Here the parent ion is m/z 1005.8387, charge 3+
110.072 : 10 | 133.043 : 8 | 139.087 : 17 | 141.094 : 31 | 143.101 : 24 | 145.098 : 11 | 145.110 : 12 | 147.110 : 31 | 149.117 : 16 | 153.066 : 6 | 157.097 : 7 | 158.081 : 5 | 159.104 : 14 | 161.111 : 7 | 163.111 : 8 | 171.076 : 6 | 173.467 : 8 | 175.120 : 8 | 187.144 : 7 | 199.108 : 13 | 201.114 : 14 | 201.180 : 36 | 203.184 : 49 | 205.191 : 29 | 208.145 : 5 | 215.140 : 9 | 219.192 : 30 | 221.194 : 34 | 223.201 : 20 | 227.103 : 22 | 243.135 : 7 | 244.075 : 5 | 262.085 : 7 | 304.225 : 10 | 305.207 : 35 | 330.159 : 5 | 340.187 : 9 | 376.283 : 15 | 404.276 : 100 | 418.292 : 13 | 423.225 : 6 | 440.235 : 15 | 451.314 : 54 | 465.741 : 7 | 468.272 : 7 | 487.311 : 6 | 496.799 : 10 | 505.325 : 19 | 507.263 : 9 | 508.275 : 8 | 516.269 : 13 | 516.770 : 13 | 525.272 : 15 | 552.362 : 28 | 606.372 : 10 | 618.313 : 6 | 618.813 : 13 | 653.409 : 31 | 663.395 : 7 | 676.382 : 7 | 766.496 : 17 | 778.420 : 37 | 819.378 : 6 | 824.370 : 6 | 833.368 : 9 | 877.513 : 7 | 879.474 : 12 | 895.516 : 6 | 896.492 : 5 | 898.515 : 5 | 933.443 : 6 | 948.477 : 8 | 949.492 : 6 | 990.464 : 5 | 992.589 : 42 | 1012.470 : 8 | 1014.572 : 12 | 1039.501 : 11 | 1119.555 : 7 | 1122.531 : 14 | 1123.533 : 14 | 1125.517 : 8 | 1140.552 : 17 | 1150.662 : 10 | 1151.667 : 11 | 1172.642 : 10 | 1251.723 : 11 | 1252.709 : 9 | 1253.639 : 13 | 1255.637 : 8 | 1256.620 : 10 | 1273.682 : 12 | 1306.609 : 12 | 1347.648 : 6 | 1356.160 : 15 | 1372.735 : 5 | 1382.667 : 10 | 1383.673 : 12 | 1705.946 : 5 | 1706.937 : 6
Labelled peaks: none made
Candidate: no reliable match
Measured neutral mass: 3014.494 Da

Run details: This sample is of Sus scrofa domesticus origin. The sample: run type: fraction series; strain: Duroc x Landrace x Large White crossbred; material: longissimus dorsi skeletal muscle; multiplexed diets: control (1.31% lysine), lysine deficiency (0.83% lysine), lysine rescue, pooled reference; fraction: 12. The protein sample was treated with trypsin for digestion. Acquisition: HCD on Orbitrap Fusion.